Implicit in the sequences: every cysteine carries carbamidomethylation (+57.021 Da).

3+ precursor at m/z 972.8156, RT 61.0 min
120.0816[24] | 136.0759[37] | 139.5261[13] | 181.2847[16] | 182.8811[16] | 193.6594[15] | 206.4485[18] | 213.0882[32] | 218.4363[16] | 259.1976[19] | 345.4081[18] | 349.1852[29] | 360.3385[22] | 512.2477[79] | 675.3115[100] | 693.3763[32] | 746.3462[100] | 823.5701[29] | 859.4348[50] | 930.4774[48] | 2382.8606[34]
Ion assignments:
* 349.1852 = y3
* 512.2477 = y4
* 675.3115 = y5
* 746.3462 = y6
* 859.4348 = y7
* 930.4774 = y8
* 213.0882 = internal PD
* 120.0816 = immonium F
* 136.0759 = immonium Y
Peptide call: FFAALQASGYQPDLSYNLALAYYSSR
Confidence: possible

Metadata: This one is from Homo sapiens. Digestion protease: trypsin. Fragmentation technique: HCD.